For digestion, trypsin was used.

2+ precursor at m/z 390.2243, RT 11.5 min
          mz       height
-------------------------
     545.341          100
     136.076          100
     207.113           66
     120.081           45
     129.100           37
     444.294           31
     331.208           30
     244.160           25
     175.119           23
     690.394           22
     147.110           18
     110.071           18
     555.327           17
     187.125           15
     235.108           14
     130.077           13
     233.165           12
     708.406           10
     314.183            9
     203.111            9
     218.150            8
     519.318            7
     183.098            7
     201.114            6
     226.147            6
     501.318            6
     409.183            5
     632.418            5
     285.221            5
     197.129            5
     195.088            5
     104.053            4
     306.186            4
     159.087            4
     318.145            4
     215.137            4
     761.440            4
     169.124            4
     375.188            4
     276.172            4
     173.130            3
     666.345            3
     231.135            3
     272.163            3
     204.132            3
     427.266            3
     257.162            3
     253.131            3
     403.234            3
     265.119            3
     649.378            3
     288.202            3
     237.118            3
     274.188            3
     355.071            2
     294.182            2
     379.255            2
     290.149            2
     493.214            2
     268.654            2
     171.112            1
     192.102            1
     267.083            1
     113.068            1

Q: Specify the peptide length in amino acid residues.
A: 7 residues.

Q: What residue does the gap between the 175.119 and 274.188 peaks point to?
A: Observed 99.069, residue mass 99.068, matched to valine (V).

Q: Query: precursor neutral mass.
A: Subtract 1.00728 from the m/z and multiply the result by 2: 778.434 Da.

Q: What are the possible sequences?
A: AYTLGVR
Confidence: 99%
Close rivals: none close

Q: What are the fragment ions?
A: 545.341 = y5; 136.076 = Imm-Y; 207.113 = a2; 444.294 = y4; 331.208 = y3; 175.119 = y1; 690.394 = y6-H2O; 235.108 = b2; 708.406 = y6; 314.183 = y3-NH3; 318.145 = b3-H2O; 272.163 = int. TLG; 427.266 = y4-NH3; 257.162 = y2-NH3; 265.119 = int. YT; 274.188 = y2; 171.112 = int. LG

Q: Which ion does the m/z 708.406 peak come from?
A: It is y6 at m/z 708.406: the last 6 residues (YTLGVR), charge 1+.